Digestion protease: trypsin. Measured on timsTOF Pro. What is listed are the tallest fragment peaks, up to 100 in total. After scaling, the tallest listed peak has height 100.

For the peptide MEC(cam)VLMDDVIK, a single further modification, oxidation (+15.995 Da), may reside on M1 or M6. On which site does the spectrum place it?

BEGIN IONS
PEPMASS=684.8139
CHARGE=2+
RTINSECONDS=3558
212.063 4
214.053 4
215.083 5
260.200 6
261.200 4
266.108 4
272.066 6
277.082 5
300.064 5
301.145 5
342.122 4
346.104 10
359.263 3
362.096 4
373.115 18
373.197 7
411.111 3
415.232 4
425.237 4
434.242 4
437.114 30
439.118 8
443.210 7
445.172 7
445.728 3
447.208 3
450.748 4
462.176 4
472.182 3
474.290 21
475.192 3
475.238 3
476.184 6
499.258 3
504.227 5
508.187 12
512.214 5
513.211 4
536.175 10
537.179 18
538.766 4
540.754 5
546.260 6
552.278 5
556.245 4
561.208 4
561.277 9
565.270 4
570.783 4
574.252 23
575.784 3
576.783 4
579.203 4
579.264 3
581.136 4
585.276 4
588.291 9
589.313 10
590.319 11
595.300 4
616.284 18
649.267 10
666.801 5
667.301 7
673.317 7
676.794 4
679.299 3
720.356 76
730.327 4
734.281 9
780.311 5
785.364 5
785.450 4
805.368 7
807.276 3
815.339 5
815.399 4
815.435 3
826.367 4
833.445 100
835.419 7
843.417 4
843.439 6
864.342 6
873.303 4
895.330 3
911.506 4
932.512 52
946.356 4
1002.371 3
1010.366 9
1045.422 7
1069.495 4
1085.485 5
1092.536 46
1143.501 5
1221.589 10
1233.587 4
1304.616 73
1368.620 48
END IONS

The modification is assigned to M1: M(ox)EC(cam)VLMDDVIK. The signal assigned to y6 at 720.356, y7 at 833.445 and y8 at 932.512 is compatible with M1 and not with M6.

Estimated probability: 99%
Assigned peaks: 260.200 (y2), 277.082 (b2), 359.263 (y3), 373.115 (b3-CH4SO), 437.114 (b3), 443.210 (internal DDVI), 472.182 (b4-CH4SO), 474.290 (y4), 504.227 (internal C(cam)VLM), 508.187 (a4), 536.175 (b4), 589.313 (y5), 649.267 (b5), 720.356 (y6), 780.311 (b6), 815.435 (y7-H2O), 833.445 (y7), 895.330 (b7), 932.512 (y8), 946.356 (b8-CH4SO), 1010.366 (b8), 1045.422 (b9-CH4SO), 1092.536 (y9), 1221.589 (y10), 1368.620 (prec)